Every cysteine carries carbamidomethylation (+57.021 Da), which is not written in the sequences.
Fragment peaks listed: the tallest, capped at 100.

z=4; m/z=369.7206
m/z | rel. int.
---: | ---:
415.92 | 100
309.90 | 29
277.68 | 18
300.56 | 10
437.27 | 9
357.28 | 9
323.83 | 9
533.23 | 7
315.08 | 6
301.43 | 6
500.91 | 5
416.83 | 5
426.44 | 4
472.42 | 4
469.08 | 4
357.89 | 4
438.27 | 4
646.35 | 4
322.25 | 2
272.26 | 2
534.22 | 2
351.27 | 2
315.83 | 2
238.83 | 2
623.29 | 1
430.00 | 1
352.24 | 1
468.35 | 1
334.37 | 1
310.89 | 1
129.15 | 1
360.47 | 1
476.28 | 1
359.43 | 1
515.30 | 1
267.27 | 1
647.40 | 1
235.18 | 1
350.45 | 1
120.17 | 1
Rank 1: AKFEGIVESLVKR
Match confidence: 99%
Mods: none
Cleavages seen: 5 of 12
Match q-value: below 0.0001
Observed mass: 1474.853 Da
Fragment ions:
| m/z | ion |
|---|---|
| 415.92 | y7++ |
| 277.68 | y7+++ |
| 500.91 | y9++ |
| 426.44 | y11+++ |
| 469.08 | y12+++ |
| 533.23 | b5 |
| 646.35 | b6 |
| 323.83 | b6++ |
| 357.28 | y6-H2O++ |
| 534.22 | b5 iso1 |
| 647.40 | b6 iso1 |

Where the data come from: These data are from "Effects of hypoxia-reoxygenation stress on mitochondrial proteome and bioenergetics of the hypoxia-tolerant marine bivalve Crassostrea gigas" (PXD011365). Sample: Magallana gigas. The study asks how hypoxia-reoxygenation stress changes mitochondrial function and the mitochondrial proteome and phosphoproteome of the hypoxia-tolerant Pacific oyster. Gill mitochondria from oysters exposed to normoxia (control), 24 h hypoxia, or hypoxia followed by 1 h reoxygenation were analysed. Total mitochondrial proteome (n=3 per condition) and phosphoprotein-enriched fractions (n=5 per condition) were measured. The sample: material: gill mitochondria; extract: phosphoprotein-enriched mitochondrial proteins. The digesting enzyme was trypsin. Expect fragment mass errors of up to 0.5 m/z.